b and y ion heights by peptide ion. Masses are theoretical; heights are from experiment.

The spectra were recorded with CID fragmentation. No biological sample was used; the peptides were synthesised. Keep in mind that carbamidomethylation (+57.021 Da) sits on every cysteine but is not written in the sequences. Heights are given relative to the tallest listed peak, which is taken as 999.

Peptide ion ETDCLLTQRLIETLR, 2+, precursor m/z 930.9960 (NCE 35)
389.25 130 y3
518.29 50 y4
565.34 20 y9(2+)
619.24 20 b5
631.38 40 y5
678.42 30 y11(2+)
736.87 40 b12(2+)
744.46 60 y6
758.44 999 y12(2+)
787.40 40 b13(2+)
815.95 40 y13(2+)
843.94 10 b14(2+)
866.47 230 y14(2+)
900.56 120 y7
1117.53 30 b9
1129.67 10 y9
1230.61 20 b10
1343.70 40 b11
1472.74 120 b12
1573.79 20 b13
1686.87 40 b14

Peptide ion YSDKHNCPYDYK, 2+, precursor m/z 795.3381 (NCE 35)
251.10 10 b2
310.18 559 y2
366.13 40 b3
425.20 50 y3
494.22 100 b4
548.73 120 y8(2+)
583.24 20 b9(2+)
588.27 30 y4
612.78 170 y9(2+)
631.28 50 b5
640.75 280 b10(2+)
670.29 150 y10(2+)
685.32 310 y5
713.81 110 y11(2+)
722.29 210 b11(2+)
745.33 120 b6
845.35 170 y6
905.36 230 b7
959.39 320 y7
1002.41 20 b8
1096.45 689 y8
1165.47 90 b9
1224.55 10 y9
1280.50 999 b10
1339.57 10 y10
1426.61 10 y11
1443.56 40 b11

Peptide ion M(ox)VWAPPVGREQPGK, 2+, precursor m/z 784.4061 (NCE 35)
247.11 13 b2
301.19 81 y3
433.19 189 b3
504.23 216 b4
532.80 216 y10(2+)
568.31 54 y11(2+)
634.32 13 b11(2+)
661.35 175 y12(2+)
698.33 13 b6
710.89 27 y13(2+)
711.35 13 b13(2+)
771.41 54 y7
797.40 27 b7
967.53 67 y9
1064.58 999 y10
1135.62 162 y11
1139.57 54 b10
1267.63 216 b11
1321.70 54 y12